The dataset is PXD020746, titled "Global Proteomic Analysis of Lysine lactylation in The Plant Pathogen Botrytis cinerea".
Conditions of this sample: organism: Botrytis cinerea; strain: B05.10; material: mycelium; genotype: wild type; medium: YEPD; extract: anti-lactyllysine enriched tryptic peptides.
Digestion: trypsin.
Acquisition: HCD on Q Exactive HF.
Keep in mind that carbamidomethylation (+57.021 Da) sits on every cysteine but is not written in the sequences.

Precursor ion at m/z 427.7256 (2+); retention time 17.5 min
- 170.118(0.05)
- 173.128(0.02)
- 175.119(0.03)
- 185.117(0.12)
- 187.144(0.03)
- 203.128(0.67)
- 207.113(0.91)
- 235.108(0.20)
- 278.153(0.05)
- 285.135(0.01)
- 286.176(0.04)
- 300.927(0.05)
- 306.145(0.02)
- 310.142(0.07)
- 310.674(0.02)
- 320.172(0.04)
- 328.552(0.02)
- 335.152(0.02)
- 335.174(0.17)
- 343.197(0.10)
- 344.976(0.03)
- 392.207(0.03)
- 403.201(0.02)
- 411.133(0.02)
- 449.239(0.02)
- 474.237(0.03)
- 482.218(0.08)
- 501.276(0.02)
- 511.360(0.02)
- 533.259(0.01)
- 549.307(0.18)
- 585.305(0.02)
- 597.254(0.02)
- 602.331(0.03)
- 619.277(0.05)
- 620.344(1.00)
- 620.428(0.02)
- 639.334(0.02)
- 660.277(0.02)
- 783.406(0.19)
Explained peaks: [(278.15, "y2 +MK"), (335.17, "y3 +G"), (549.31, "y4 +K[hydroxyisobutyryl]"), (620.34, "y5 +A"), (310.67, "y5++"), (783.41, "y6 +Y"), (392.21, "y6++"), (235.11, "b2 +AY"), (306.15, "b3 +A"), (207.11, "a2"), (286.18, "internal-AK[hydroxyisobutyryl]"), (343.20, "internal-AK[hydroxyisobutyryl]G"), (403.20, "internal-K[hydroxyisobutyryl]GM"), (449.24, "internal-YAK[hydroxyisobutyryl]"), (474.24, "internal-AK[hydroxyisobutyryl]GM")]
Proposed peptides:
1. AYAK[hydroxyisobutyryl]GMK: high, 90%
Elemental formula: C38H63N9O11S | Calculated mass: 853.4368 Da | Precursor error: -0.1 ppm | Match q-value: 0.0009 | Order taken from the database: M6-K7